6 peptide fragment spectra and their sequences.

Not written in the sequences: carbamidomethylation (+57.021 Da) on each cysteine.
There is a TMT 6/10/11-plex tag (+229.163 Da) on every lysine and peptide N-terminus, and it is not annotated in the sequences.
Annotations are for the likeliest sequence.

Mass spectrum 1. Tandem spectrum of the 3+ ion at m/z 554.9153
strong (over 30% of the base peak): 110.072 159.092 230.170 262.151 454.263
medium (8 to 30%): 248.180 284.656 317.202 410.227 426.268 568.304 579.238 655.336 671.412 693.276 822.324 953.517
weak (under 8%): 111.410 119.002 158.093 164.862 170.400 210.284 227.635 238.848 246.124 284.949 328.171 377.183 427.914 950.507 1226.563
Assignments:
262.151 → y2 +SR
579.238 → y5 +SDD
693.276 → y6 +N
822.324 → y7 +E
317.202 → b1 +S
454.263 → b2 +H
227.635 → b2++
568.304 → b3 +N
284.656 → b3++
655.336 → b4 +S
328.171 → b4++
158.093 → y1-NH3
426.268 → a2
110.072 → immonium H
159.092 → immonium W
230.170 → cleaved tag
Peptide candidates:
1. SHNSWENSDDSR - near certain
Chemical formula: C64[13C]4H100N21[15N]O27; Share of listed intensity explained: 79%

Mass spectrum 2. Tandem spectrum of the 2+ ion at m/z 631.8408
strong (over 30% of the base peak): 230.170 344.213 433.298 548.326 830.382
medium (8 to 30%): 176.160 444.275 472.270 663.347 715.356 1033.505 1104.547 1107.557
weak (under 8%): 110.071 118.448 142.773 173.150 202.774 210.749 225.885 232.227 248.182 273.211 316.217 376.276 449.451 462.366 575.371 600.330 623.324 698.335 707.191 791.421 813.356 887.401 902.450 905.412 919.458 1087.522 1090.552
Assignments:
376.276 → y1 +K
433.298 → y2 +G
548.326 → y3 +D
663.347 → y4 +D
791.421 → y5 +Q
919.458 → y6 +Q
344.213 → b1 +N
472.270 → b2 +Q
600.330 → b3 +Q
715.356 → b4 +D
830.382 → b5 +D
887.401 → b6 +G
902.450 → y6-NH3
698.335 → b4-NH3
813.356 → b5-NH3
316.217 → a1
444.275 → a2
623.324 → p-NH3++
230.170 → cleaved tag
Peptide candidates:
1. NQQDDGK - near certain
Chemical formula: C46[13C]8H89N13[15N]2O19; Share of listed intensity explained: 75%

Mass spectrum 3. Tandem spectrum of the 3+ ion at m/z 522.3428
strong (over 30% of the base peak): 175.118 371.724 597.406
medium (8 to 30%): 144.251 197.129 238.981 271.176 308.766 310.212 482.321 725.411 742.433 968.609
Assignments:
175.118 → y1 +R
597.406 → y5
742.433 → b4
371.724 → b4++
968.609 → b6 +LI
271.176 → y2-NH3
482.321 → b2-NH3
725.411 → b4-NH3
197.129 → int(PV)
310.212 → int(IPV)
Peptide candidates:
1. RIQDLIPVLLR - very likely
Chemical formula: C69[13C]4H130N19[15N]O17; Share of listed intensity explained: 87%

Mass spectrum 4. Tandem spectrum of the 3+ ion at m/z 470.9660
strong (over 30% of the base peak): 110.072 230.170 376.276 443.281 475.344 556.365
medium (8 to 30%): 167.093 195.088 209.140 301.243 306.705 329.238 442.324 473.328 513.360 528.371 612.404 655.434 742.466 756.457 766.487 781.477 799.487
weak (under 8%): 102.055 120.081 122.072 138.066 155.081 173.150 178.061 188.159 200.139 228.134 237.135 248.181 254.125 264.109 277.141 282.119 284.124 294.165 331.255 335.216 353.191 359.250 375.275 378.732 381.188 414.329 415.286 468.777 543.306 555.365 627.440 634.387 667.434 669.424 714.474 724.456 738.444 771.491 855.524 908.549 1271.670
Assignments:
376.276 → y1 +K
475.344 → y2 +V
612.404 → y3 +H
306.705 → y3++
669.424 → y4 +G
335.216 → y4++
756.457 → y5 +S
378.732 → y5++
855.524 → y6 +V
329.238 → b1 +V
443.281 → b2 +N
556.365 → b3 +L
655.434 → b4 +V
742.466 → b5 +S
799.487 → b6 +G
468.777 → b7++ +H
359.250 → y1-NH3
738.444 → y5-H2O
724.456 → b5-H2O
781.477 → b6-H2O
301.243 → a1
415.286 → a2
528.371 → a3
627.440 → a4
714.474 → a5
771.491 → a6
167.093 → int(GH-CO)
195.088 → int(GH)
200.139 → int(NL-CO)
209.140 → int(HV-CO)
228.134 → int(NL)
237.135 → int(HV)
264.109 → int(SGH-H2O)
282.119 → int(SGH)
381.188 → int(VSGH)
110.072 → immonium H
230.170 → cleaved tag
Peptide candidates:
1. VNLVSGHVK - near certain
Chemical formula: C58[13C]8H113N15[15N]2O16; Share of listed intensity explained: 84%

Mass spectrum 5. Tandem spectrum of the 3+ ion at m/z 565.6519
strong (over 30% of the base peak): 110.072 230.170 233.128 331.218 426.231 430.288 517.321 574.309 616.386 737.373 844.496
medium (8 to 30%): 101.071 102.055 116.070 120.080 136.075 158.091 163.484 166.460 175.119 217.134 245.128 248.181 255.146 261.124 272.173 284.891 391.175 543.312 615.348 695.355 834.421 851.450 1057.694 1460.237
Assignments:
175.119 → y1 +R
272.173 → y2 +P
851.450 → y6
426.231 → y6++
331.218 → b1 +T
430.288 → b2 +V
517.321 → b3 +S
616.386 → b4 +V
844.496 → b6 +LD
158.091 → y1-NH3
255.146 → y2-NH3
574.309 → y4-NH3
737.373 → y5-NH3
834.421 → y6-NH3
233.128 → int(PY-CO)
261.124 → int(PY)
136.075 → immonium Y
230.170 → cleaved tag
Peptide candidates:
1. TVSVLDPYYRPR - near certain
Chemical formula: C75[13C]4H124N19[15N]O21; Share of listed intensity explained: 74%

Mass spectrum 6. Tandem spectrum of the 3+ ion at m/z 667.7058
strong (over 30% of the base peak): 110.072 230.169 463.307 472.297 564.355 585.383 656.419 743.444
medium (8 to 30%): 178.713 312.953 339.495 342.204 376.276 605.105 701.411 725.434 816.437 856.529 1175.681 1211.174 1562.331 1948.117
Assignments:
376.276 → y1 +K
463.307 → y2 +S
564.355 → y3 +T
701.411 → y4 +H
816.437 → y5 +D
472.297 → b2 +LE
585.383 → b3 +I
656.419 → b4 +A
743.444 → b5 +S
856.529 → b6 +L
342.204 → y4-H2O++
725.434 → b5-H2O
110.072 → immonium H
230.169 → cleaved tag
Peptide candidates:
1. LEIASLSNQDHTSK - near certain
Chemical formula: C80[13C]8H147N21[15N]2O29; Share of listed intensity explained: 88%

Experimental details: Source species: Homo sapiens. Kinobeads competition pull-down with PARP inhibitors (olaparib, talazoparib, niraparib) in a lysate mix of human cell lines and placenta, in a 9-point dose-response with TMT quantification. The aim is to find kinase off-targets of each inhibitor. Digestion of the proteins employed trypsin.